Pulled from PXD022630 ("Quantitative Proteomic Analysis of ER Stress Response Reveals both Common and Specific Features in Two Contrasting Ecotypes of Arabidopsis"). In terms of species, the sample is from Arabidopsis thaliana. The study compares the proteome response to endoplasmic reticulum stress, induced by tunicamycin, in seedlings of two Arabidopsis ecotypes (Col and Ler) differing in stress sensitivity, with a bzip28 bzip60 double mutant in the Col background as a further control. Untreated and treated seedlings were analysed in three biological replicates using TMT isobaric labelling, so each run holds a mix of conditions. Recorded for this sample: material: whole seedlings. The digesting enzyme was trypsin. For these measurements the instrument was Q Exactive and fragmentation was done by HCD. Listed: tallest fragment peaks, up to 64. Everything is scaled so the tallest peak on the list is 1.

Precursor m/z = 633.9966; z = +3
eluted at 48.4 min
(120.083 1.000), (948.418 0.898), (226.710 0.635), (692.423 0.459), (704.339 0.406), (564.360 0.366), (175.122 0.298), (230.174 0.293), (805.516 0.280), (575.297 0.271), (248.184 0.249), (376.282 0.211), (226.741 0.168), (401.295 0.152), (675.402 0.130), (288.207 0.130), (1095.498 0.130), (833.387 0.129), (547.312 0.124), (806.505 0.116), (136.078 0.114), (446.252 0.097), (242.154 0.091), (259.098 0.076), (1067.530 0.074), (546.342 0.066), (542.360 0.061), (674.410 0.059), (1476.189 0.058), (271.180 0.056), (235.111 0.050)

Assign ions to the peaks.
y(1) +R 175.122 | y(2) +L 288.207 | y(3) +L 401.295 | y(4) +Y 564.360 | y(5) +Q 692.423 | y(6) +L 805.516 | b(2) +[TMT6plex]-SE 446.252 | b(3) +E 575.297 | b(4) +E 704.339 | b(5) +E 833.387 | b(6) +D 948.418 | b(7) +F 1095.498 | y(2)-NH3 271.180 | y(4)-H2O 546.342 | y(5)-NH3 675.402 | int LQ 242.154 | int EE 259.098 | imm F 120.083 | imm Y 136.078 | tag ion 230.174 | y(6) M+1 806.505

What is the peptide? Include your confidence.
1) [TMT6plex]-SEEEEDFLQYLLR (99%)

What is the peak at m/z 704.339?
Identity of m/z 704.339: b(4) - the first 4 residues (SEEE), charge 1+.